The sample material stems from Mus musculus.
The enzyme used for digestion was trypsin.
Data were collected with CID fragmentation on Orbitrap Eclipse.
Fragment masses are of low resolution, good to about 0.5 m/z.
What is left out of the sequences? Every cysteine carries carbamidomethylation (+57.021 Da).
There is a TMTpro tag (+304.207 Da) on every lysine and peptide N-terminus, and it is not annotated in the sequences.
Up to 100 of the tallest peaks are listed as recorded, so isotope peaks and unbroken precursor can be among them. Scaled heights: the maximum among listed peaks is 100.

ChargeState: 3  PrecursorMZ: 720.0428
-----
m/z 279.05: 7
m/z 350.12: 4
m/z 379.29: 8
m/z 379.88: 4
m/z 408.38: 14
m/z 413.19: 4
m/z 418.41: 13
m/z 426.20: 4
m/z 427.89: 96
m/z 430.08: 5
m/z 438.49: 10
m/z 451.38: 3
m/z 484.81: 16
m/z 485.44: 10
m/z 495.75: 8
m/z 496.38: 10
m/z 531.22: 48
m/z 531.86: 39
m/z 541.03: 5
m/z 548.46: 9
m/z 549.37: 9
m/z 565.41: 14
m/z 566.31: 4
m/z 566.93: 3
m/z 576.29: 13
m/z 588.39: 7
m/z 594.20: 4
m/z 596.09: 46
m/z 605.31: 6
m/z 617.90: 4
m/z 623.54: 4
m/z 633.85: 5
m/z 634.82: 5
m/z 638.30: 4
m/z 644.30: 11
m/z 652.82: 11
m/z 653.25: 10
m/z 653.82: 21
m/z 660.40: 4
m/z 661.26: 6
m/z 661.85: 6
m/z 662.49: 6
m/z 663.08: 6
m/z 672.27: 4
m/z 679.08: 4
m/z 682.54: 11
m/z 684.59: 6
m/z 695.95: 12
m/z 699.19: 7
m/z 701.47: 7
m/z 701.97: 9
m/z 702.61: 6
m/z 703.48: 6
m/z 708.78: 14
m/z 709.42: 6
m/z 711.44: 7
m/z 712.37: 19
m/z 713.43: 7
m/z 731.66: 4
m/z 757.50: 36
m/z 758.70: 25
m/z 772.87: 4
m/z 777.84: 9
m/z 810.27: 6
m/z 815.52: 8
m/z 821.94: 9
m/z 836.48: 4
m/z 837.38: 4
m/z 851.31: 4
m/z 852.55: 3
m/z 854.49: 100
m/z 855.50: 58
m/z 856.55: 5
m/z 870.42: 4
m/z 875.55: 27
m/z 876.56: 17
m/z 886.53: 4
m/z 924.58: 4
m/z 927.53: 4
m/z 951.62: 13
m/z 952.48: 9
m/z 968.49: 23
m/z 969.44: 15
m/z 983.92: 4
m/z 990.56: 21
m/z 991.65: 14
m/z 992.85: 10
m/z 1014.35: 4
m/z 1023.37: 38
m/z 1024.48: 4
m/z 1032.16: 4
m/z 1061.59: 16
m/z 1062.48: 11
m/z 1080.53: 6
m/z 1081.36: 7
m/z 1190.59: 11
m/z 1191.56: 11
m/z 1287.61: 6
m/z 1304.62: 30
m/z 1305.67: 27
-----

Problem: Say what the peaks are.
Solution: y6 (660.40); y7 +P (757.50); y8 +P (854.49); y8++ (427.89); y9 +N (968.49); y9++ (484.81); y10++ +E (549.37); b1 +I (418.41); b2 +F (565.41); b3 +F (712.37); b4 +Y (875.55); b5 +D (990.56); b5++ (495.75); b6 +A (1061.59); b7 +E (1190.59); b7++ (596.09); b8 +N (1304.62); b8++ (652.82); b9++ +P (701.47); b12++ +PGS (821.94); b13++ +E (886.53); y8-H2O (836.48); b8-NH3 (1287.61); b2 isotope (566.31); b3 isotope (713.43); y8 isotope (855.50); b4 isotope (876.56); y9 isotope (969.44); b5 isotope (991.65); b6 isotope (1062.48); b8 isotope (1305.67)

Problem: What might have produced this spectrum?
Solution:
1) IFFYDAENPPGSEVLR 0.99

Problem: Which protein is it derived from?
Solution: Serum paraoxonase/arylesterase 1 (Pon1, P52430), residues 291 to 306.

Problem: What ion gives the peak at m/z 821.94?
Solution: Peak at m/z 821.94, assigned b12++: the first 12 residues (IFFYDAENPPGS), charge 2+.

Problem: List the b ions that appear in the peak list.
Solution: b1, b2, b3, b4, b5, b6, b7, b8, b9, b12 and b13.

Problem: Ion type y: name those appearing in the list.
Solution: y6, y7, y8, y9 and y10.